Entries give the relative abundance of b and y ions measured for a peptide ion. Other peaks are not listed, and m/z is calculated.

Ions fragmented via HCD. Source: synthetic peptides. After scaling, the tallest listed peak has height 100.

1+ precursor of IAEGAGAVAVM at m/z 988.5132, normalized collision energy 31
m/z 150.058, intensità 3 y1;
m/z 185.128, intensità 14 b2;
m/z 249.127, intensità 12 y2;
m/z 314.171, intensità 13 b3;
m/z 320.164, intensità 5 y3;
m/z 371.193, intensità 14 b4;
m/z 442.230, intensità 19 b5;
m/z 499.251, intensità 40 b6;
m/z 570.288, intensità 100 b7;
m/z 669.357, intensità 73 b8;
m/z 740.394, intensità 49 b9;
m/z 839.462, intensità 9 b10

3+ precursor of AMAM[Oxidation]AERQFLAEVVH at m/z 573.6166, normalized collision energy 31
m/z 156.077, intensità 100 y1;
m/z 203.085, intensità 30 b2;
m/z 255.145, intensità 27 y2;
m/z 274.122, intensità 9 b3;
m/z 354.214, intensità 8 y3;
m/z 421.157, intensità 2 b4;
m/z 453.202, intensità 4 b8++;
m/z 483.256, intensità 9 y4;
m/z 526.736, intensità 4 b9++;
m/z 549.806, intensità 4 y9++;
m/z 554.293, intensità 25 y5;
m/z 583.278, intensità 4 b10++;
m/z 614.328, intensità 8 y10++;
m/z 649.846, intensità 27 y11++;
m/z 667.377, intensità 10 y6;
m/z 723.364, intensità 19 y12++;
m/z 758.882, intensità 55 y13++;
m/z 777.338, intensità 2 b7;
m/z 814.446, intensità 2 y7;
m/z 824.403, intensità 4 y14++;
m/z 905.397, intensità 5 b8;
m/z 1052.465, intensità 3 b9;
m/z 1165.549, intensità 1 b10;
m/z 1298.685, intensità 3 y11

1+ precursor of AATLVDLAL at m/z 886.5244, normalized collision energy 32
m/z 132.102, intensità 4 y1;
m/z 143.081, intensità 6 b2;
m/z 203.139, intensità 10 y2;
m/z 244.129, intensità 89 b3;
m/z 357.213, intensità 100 b4;
m/z 456.282, intensità 42 b5;
m/z 571.309, intensità 62 b6;
m/z 684.393, intensità 24 b7;
m/z 755.430, intensità 13 b8